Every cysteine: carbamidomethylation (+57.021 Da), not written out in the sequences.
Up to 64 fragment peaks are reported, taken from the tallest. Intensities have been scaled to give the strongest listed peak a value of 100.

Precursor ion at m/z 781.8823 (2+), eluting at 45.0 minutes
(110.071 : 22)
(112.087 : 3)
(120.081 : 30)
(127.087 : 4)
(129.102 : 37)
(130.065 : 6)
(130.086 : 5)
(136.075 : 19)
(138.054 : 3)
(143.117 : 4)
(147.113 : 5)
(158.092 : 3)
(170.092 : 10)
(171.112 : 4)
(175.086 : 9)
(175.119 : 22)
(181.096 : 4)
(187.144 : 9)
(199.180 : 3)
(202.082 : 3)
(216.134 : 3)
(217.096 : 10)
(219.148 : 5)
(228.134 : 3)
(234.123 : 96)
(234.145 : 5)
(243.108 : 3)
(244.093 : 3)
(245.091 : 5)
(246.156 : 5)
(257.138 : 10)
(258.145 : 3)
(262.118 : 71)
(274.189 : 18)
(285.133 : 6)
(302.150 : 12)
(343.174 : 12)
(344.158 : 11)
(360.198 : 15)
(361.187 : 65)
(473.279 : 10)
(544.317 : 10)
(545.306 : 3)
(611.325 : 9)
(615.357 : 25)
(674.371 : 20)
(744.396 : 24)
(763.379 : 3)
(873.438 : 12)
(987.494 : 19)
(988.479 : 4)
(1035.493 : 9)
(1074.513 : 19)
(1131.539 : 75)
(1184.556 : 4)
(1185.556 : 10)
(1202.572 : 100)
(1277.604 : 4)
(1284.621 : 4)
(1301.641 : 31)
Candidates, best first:
1. NFVAGSNEEAALNAR - 0.99
Mods: none; Molecular formula: C65H103N21O24; Mass error: +1.0 ppm; Backbone bonds with an ion: 13 of 14; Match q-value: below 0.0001; Organism: Dreissena polymorpha; Precursor neutral mass: 1561.750 Da
Peak labels:
| m/z | ion |
|---|---|
| 1202.572 | y12 |
| 234.123 | a2 |
| 1131.539 | y11 |
| 262.118 | b2 |
| 361.187 | b3 |
| 1301.641 | y13 |
| 120.081 | imm. F |
| 615.357 | y6 |
| 744.396 | y7 |
| 175.119 | y1 |
| 1074.513 | y10 |
| 987.494 | y9 |
| 360.198 | y3 |
| 873.438 | y8 |
| 343.174 | b3-H2O |
| 344.158 | b3-NH3 |
| 544.317 | y5 |
| 1185.556 | b12-H2O |
| 473.279 | y4 |
| 246.156 | y2 |
| 245.091 | b2-NH3 |
| 171.112 | internal VA |
| 143.117 | internal VA-CO |
| 1184.556 | y12-H2O |
| 1284.621 | y13-NH3 |
| 158.092 | y1-NH3 |
| 244.093 | internal NE |
| 228.134 | internal LN |
| 202.082 | internal SN |
| 112.087 | imm. R-NH3 |

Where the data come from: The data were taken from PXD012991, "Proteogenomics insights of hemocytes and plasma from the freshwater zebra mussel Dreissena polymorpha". Organism of origin: Dreissena polymorpha. The protease used was trypsin. The mass spectrometer was Q Exactive.